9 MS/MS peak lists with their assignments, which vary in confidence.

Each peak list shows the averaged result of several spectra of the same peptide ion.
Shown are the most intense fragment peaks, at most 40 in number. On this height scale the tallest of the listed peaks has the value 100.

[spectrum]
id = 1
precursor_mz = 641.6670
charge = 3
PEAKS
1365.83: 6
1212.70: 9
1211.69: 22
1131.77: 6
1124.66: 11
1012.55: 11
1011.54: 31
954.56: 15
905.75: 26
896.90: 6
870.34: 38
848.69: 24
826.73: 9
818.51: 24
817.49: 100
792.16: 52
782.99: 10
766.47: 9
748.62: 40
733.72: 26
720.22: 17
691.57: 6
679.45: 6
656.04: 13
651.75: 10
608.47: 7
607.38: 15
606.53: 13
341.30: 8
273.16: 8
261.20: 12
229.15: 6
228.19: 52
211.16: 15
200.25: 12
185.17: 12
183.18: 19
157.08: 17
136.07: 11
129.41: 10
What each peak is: 200.25 a2, 211.16 b2-NH3, 228.19 b2, 341.30 b3, 606.53 y12^2+, 607.38 y6, 608.47 y6 iso1, 656.04 y13^2+, 691.57 y14^2+, 720.22 y15^2+, 748.62 y16^2+, 782.99 y17-H2O^2+, 792.16 y17^2+, 817.49 y8, 818.51 y8 iso1, 848.69 y18^2+, 905.75 y19^2+, 954.56 y9, 1011.54 y10, 1012.55 y10 iso1, 1124.66 y11, 1211.69 y12, 1212.70 y12 iso1
Candidate sequences:
#1 LNLSGGAVSLGHPIGC(+57.02)SGAR (prob. 0.99)
Molecular formula: C80H135N27O26S
Matched intensity: 72%

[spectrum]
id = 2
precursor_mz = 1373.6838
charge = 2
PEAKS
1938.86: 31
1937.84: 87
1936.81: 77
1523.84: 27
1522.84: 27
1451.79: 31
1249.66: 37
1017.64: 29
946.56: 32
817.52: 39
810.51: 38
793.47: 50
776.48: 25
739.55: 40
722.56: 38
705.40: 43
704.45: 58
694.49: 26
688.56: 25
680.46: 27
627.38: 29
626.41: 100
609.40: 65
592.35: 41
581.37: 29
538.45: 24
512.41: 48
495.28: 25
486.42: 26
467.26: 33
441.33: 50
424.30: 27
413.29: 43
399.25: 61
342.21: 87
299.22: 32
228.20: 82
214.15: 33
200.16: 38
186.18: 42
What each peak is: 200.16 a2, 228.20 b2, 342.21 b3, 413.29 a4, 424.30 b4-NH3, 441.33 b4, 538.45 b5-NH3, 609.40 b6-NH3, 626.41 b6, 627.38 b6 iso1, 704.45 y6, 739.55 b7, 793.47 b8-NH3, 810.51 b8, 817.52 y7, 946.56 y8, 1017.64 y9, 1249.66 y11, 1451.79 y13, 1522.84 y14, 1523.84 y14 iso1, 1936.81 y18, 1937.84 y18 iso1
Candidate sequences:
#1 NINVNAIAPGFIASDMTAELGEELEK (prob. 0.99)
Molecular formula: C119H192N30O42S
Matched intensity: 66%

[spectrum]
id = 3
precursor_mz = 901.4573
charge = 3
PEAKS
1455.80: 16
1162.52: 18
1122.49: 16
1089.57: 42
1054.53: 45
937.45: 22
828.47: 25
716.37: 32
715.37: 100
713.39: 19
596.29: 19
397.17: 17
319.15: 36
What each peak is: 319.15 y3, 713.39 b7, 715.37 y7, 716.37 y7 iso1, 828.47 y8, 1054.53 y10, 1455.80 y14
Candidate sequences:
#1 LGVSAVWPGWGHASENPELPDALTAK (prob. 0.60)

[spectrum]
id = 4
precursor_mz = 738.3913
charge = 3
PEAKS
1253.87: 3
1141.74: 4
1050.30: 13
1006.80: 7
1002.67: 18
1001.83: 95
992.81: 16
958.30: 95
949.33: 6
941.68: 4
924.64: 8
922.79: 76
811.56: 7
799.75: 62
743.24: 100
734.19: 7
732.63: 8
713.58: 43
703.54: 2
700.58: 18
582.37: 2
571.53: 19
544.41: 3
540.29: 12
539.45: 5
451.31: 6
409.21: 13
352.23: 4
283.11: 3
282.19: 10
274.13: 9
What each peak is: 282.19 b3-NH3, 352.23 b4-H2O, 571.53 y10^2+, 582.37 y5-H2O, 700.58 y19^3+, 713.58 y6, 732.63 parent-H2O^3+, 743.24 y13^2+, 799.75 y14^2+, 811.56 y7-NH3, 922.79 y16^2+, 924.64 y8-NH3, 941.68 y8, 958.30 y17^2+, 992.81 y18-H2O^2+, 1001.83 y18^2+, 1050.30 y19^2+, 1141.74 y10
Candidate sequences:
#1 NPSADMLLTEAELDLGLVRR (prob. 0.90)
Molecular formula: C94H161N27O32S
Matched intensity: 86%

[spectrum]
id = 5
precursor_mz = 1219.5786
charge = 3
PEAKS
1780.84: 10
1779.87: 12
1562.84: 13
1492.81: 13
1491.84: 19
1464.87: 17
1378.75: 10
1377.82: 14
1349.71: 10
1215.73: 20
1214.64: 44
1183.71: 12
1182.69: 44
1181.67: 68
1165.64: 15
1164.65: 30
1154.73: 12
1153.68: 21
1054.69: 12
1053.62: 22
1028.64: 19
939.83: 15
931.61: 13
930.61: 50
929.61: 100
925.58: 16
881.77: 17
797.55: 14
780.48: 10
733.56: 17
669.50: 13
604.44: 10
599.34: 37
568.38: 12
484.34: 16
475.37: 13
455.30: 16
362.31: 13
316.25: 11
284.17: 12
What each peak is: 362.31 y3, 475.37 y4, 604.44 y5, 669.50 b5, 733.56 y6, 780.48 b6-NH3, 797.55 b6, 925.58 b7, 929.61 y8, 930.61 y8 iso1, 939.83 y17^2+, 1028.64 y9, 1053.62 b8, 1054.69 b8 iso1, 1153.68 a9, 1164.65 b9-NH3, 1165.64 b9-NH3 iso1, 1181.67 b9, 1182.69 b9 iso1, 1214.64 y11, 1215.73 y11 iso1, 1349.71 b11, 1377.82 y12, 1378.75 y12 iso1, 1464.87 b12, 1491.84 y13, 1492.81 y13 iso1, 1562.84 y14, 1779.87 b15, 1780.84 b15 iso1
Candidate sequences:
#1 QRQQQQQQQPADAEDPFAANYGEVPVEEIQSK (prob. 0.98)
Molecular formula: C155H238N46O57
Matched intensity: 81%

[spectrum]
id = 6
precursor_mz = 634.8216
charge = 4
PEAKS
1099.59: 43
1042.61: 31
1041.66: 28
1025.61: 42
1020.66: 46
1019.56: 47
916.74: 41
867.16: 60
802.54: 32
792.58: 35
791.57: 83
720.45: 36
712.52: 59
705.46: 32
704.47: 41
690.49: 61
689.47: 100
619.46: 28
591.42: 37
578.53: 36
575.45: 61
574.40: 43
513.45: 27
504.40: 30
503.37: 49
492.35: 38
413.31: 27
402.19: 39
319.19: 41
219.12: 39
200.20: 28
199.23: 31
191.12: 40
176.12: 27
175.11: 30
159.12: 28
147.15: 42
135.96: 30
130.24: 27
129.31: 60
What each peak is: 147.15 y1, 191.12 a2, 219.12 b2, 413.31 y7^2+, 513.45 y9^2+, 575.45 y5, 578.53 y17^3+, 591.42 y11^2+, 712.52 y6, 867.16 y17^2+, 916.74 y18^2+, 1025.61 y9
Candidate sequences:
#1 M(+15.99)ANLC(+57.02)VVGGHSVNGVAEIHSEIVK (prob. 0.90)
Molecular formula: C107H178N32O35S2
Matched intensity: 31%

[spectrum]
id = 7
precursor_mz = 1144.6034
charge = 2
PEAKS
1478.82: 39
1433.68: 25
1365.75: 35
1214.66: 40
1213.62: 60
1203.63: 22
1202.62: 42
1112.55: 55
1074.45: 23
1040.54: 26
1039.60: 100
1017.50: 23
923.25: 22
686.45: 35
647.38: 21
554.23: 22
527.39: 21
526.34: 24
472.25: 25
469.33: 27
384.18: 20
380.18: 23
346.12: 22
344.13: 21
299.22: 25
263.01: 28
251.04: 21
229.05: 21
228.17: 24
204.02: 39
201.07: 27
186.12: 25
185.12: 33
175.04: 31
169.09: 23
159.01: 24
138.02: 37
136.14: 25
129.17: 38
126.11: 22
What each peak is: 136.14 immonium Y, 175.04 y1, 263.01 b2, 346.12 b3-H2O, 686.45 y6, 923.25 b8, 1039.60 y9, 1040.54 y9 iso1, 1202.62 y10, 1203.63 y10 iso1, 1365.75 y11, 1478.82 y12
Candidate sequences:
#1 M(+15.99)DTLAYVLYYPQKPLVTTR (prob. 0.90)
Molecular formula: C106H166N24O30S
Matched intensity: 35%

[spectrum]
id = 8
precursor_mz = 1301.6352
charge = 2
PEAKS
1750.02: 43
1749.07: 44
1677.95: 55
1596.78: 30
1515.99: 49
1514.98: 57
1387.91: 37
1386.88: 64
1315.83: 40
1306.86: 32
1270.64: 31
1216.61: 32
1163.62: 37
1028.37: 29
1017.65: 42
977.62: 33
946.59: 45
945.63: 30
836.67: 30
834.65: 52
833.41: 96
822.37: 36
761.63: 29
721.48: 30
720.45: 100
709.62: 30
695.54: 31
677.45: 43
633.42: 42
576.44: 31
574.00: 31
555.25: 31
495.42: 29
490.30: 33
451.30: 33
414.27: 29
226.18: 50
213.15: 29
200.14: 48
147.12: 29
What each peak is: 147.12 y1, 200.14 a2, 555.25 b5, 576.44 y5, 633.42 y6, 720.45 y7, 721.48 y7 iso1, 833.41 y8, 836.67 b8-H2O, 946.59 y9, 1017.65 y10, 1216.61 b12 or y12, 1270.64 b13-NH3, 1315.83 y13, 1386.88 y14, 1387.91 y14 iso1, 1514.98 y16, 1515.99 y16 iso1, 1677.95 y17, 1749.07 y18, 1750.02 y18 iso1
Candidate sequences:
#1 NIN(+0.98)PDEAVAYGAAVQAAILSGEGNEK (prob. 0.70)
#2 N(+0.98)INPDEAVAYGAAVQAAILSGEGNEK (prob. 0.30)
Localization is not certain.

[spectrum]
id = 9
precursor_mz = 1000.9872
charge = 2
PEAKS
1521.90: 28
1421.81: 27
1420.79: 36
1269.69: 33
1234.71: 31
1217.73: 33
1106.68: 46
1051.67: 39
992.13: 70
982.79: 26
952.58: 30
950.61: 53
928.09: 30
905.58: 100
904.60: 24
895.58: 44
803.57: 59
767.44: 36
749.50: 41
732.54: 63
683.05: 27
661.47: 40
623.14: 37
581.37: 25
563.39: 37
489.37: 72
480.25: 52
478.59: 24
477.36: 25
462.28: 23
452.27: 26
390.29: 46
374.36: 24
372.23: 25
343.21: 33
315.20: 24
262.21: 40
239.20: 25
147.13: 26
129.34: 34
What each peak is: 147.13 y1, 262.21 y2, 315.20 a4, 343.21 b4, 372.23 y3-H2O, 390.29 y3, 452.27 a5, 462.28 b5-H2O, 480.25 b5, 489.37 y4, 563.39 b6-H2O, 581.37 b6, 661.47 y6, 732.54 y7, 749.50 b8-H2O, 767.44 b8, 803.57 y8, 895.58 b9, 928.09 b19^2+, 950.61 y9, 952.58 b10, 992.13 parent-H2O^2+, 1051.67 b11, 1106.68 y11, 1234.71 y12, 1269.69 b13, 1420.79 y14, 1421.81 y14 iso1, 1521.90 y15
Candidate sequences:
#1 PGSTHTSVQGVFAAGDVQDK (prob. 0.98)
Molecular formula: C85H133N25O31
Matched intensity: 75%

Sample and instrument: organism=Zea mays. Precursors were fragmented using HCD. Fragment masses are of low resolution, good to about 0.5 m/z.